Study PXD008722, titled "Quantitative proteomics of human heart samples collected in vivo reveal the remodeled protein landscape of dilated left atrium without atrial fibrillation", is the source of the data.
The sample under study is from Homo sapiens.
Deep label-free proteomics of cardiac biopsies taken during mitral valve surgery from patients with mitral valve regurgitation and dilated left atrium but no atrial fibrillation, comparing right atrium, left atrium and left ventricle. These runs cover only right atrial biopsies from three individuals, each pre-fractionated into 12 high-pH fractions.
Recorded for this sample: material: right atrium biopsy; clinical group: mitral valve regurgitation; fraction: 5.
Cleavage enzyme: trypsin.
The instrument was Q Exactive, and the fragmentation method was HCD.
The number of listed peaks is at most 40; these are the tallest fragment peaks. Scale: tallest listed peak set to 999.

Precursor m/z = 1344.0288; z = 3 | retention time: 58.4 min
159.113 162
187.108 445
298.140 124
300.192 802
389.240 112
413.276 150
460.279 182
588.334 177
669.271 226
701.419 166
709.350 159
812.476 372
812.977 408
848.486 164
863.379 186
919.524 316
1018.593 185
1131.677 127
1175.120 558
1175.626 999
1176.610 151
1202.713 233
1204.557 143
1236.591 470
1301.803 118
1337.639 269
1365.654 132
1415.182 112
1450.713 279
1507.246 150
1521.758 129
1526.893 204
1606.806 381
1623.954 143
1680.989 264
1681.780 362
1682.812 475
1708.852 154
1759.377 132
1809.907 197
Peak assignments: y3 = 389.240, y4 = 460.279, y5 = 588.334, y6 = 701.419, y7 = 848.486, y8 = 919.524, y9 = 1018.593, y10 = 1131.677, y11 = 1202.713, y15 = 1526.893, y16 = 1623.954, y16²⁺ = 812.476, y23²⁺ = 1175.120, y28²⁺ = 1507.246, b2 = 187.108, b3 = 300.192, b4 = 413.276, a2 = 159.113, int(PPEETD) = 669.271, y16²⁺ iso1 = 812.977, y23²⁺ iso1 = 1175.626
Peptide: SVLITTGFPTHFNHEPPEETDGPPGAVALVAFLQALEK
Probability: 0.90
PTMs: none
Elemental formula: C185H281N45O56
Error: +3.0 ppm
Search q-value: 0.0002
Observed mass: 4029.065 Da
Residues the ladder does not order: S1-V2, T5-T10, H11-E15, P16-G22, P24-V27, L36-K38